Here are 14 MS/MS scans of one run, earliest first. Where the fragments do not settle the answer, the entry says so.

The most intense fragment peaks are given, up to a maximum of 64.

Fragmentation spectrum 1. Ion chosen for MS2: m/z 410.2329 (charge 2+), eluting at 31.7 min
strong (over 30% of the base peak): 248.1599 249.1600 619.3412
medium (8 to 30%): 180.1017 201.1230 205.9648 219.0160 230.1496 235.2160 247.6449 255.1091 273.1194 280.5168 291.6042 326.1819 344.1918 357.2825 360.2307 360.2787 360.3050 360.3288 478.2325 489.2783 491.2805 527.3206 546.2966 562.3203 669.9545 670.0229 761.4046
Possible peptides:
- TVGAGSVTK | 85%
Modified residues: none
Formula: C34H62N10O13
From protein: Elongation factor Tu (tuf, Q8KAH0)
Order not shown by the fragments: T1-V2, G5-V7, T8-K9
Explained peaks: b2 201.1230 | a3 230.1496 | y2 248.1599 | internal-GAGS 273.1194 | y5 491.2805 | y6 562.3203 | y7 619.3412

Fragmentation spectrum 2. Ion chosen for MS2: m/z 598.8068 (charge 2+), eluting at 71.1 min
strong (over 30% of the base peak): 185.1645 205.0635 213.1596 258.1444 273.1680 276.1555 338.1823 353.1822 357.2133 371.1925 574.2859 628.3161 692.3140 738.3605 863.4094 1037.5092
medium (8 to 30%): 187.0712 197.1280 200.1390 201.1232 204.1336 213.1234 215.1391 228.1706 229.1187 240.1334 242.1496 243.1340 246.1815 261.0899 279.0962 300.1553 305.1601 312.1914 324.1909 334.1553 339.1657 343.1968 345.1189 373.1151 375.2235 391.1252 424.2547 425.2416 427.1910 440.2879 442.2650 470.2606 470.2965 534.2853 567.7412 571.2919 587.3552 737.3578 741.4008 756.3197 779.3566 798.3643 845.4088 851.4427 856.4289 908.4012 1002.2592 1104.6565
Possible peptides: unidentified

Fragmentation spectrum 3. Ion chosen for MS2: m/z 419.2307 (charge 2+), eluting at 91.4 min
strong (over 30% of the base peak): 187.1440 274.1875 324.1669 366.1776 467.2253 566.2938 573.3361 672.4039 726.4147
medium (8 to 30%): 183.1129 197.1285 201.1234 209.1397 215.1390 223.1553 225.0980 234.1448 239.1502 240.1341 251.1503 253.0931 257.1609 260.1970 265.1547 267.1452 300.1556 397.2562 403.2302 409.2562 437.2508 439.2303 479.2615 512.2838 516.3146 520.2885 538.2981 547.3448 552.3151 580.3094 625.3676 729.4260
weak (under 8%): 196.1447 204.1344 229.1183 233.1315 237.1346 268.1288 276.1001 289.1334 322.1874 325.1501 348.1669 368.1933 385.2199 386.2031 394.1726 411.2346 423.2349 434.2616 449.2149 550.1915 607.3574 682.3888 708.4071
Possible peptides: no peptide assigned

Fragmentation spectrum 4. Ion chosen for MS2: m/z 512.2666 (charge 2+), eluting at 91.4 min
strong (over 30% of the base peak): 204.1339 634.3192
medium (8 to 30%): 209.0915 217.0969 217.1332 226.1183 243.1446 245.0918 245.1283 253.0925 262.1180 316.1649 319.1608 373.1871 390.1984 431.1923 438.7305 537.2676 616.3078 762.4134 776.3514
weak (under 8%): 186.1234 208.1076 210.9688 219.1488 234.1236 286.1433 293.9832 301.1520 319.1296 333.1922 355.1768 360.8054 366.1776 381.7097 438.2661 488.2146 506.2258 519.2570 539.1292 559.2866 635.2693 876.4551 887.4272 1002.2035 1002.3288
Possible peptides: no peptide assigned

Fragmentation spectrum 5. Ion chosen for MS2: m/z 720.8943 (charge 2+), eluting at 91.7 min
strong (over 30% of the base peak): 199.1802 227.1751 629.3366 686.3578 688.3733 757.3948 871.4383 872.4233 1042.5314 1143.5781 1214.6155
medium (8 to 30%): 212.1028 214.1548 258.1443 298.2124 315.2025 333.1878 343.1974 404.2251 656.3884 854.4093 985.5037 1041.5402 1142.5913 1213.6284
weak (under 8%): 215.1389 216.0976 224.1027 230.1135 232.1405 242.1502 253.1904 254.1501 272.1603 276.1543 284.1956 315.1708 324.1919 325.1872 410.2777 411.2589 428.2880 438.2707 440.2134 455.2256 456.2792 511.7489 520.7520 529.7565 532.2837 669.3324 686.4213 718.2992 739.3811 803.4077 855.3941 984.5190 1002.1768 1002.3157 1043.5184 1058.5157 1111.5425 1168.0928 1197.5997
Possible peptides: no confident match
Some peaks fit a peptide that may have been co-isolated: LLATGLNAGPGAATGR/2 at m/z 720.40, with b2 227.1751 | y2 232.1405 | b3 298.2124 | y3 333.1878 | y4 404.2251 | b5 456.2792 | y6 532.2837 | y7 629.3366 | y8 686.3578 | y9 757.3948 | y10 871.4383 | y11 984.5190 | y12 1041.5402 | y13 1142.5913 | y14 1213.6284

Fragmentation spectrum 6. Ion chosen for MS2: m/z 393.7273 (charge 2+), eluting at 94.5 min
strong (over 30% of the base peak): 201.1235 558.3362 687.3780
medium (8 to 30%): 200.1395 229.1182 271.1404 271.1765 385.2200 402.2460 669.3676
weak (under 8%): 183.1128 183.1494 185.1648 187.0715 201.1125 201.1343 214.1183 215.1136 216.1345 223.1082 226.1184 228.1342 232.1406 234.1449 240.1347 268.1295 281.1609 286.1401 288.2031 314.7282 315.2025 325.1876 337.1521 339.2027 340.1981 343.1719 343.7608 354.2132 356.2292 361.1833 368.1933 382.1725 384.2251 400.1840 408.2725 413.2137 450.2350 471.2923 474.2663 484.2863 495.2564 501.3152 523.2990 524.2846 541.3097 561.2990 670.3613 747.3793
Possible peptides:
- GLDVVAGR | 45%
Explained peaks: y2-NH3 215.1136 | y2 232.1406 | b3-H2O 268.1295 | b3 286.1401 | precursor-NH3^2 385.2200 | y4 402.2460 | y5-NH3 484.2863 | y5 501.3152
Likely also present: KSVVGFSLEGR/3 at m/z 393.56, with b2 216.1345 | b3 315.2025 | y3 361.1833 | b5 471.2923 | y4 474.2663 | y5 561.2990

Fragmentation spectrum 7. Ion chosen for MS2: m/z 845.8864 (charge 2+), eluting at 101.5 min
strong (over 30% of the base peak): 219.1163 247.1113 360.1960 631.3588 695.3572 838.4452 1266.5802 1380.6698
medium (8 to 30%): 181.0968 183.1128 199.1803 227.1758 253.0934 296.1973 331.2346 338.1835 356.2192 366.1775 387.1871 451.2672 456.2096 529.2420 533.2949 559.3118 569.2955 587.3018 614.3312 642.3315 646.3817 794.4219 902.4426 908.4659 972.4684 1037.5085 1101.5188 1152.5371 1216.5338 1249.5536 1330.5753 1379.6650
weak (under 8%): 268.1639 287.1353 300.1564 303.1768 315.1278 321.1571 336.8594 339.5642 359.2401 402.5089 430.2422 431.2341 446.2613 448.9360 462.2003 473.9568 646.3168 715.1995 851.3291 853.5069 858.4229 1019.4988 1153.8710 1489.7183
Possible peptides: none found

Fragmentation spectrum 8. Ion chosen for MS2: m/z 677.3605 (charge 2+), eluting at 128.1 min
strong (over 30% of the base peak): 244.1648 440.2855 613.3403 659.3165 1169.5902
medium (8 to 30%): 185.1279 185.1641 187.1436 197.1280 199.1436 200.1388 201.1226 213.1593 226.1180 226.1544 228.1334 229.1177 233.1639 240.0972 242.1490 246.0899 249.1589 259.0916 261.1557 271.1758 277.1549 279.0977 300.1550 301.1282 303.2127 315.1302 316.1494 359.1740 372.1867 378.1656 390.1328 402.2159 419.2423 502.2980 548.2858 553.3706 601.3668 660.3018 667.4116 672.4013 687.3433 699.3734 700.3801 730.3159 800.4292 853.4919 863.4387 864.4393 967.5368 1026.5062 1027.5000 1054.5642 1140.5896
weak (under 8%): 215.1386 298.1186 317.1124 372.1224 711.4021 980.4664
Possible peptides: unknown

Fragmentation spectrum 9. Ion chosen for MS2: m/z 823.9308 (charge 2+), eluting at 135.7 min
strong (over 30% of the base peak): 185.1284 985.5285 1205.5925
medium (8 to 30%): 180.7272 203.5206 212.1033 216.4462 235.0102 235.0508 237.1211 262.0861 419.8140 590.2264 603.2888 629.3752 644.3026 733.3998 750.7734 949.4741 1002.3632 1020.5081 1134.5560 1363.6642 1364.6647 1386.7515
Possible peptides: unidentified

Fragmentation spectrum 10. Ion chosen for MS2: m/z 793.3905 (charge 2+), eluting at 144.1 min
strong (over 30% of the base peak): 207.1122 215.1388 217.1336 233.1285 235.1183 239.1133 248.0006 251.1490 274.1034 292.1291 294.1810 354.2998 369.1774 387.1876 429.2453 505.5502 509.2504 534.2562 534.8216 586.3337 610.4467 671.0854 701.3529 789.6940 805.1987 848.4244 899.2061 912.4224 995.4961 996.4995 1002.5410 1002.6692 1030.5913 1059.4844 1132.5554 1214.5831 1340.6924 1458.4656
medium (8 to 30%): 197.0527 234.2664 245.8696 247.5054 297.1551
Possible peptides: unknown

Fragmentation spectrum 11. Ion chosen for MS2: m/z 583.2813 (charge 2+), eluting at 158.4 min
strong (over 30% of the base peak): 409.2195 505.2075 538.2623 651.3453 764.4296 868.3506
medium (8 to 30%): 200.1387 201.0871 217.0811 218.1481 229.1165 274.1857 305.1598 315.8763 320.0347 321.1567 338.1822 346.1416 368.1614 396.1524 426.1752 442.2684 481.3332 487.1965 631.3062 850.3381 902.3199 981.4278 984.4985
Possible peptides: no reliable match
Some peaks fit a peptide that may have been co-isolated: NLKAEIDEALIEAYR/3 at m/z 583.31, with y2 338.1822 | y3 409.2195 | y4 538.2623 | y5 651.3453 | y6 764.4296 | b9 984.4985

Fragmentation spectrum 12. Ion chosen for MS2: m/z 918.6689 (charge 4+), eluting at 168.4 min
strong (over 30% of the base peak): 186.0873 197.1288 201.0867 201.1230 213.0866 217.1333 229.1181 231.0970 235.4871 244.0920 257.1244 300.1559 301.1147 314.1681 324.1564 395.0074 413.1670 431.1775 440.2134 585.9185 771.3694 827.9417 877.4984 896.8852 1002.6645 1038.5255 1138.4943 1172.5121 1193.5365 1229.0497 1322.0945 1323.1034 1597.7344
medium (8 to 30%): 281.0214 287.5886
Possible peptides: none found

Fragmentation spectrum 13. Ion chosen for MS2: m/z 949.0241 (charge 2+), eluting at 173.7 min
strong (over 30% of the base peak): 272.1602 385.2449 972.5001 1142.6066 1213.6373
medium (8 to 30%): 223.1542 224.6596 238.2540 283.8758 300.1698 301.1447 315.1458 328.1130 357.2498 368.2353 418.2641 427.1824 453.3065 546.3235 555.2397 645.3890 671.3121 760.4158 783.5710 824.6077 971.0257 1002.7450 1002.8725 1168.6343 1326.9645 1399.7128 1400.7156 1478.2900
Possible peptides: unidentified

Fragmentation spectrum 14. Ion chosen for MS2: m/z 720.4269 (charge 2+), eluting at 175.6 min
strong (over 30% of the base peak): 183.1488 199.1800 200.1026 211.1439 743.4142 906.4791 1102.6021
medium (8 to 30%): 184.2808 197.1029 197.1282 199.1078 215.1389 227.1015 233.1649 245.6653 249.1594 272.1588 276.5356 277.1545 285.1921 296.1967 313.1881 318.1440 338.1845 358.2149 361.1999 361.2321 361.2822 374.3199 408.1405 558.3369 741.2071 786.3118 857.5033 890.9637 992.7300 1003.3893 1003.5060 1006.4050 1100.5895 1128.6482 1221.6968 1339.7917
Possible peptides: unassigned

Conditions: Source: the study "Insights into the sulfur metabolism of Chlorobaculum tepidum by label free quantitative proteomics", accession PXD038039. The sample derives from Chlorobaculum tepidum TLS. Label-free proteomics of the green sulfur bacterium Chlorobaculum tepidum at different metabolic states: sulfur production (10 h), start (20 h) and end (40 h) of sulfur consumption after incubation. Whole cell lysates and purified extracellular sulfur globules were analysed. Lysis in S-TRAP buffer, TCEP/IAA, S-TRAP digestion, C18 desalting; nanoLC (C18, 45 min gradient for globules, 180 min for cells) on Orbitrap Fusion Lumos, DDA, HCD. The sample: material: whole cell lysate; time: 40 hours post incubation. Proteins were digested with trypsin. Spectra were acquired by HCD fragmentation.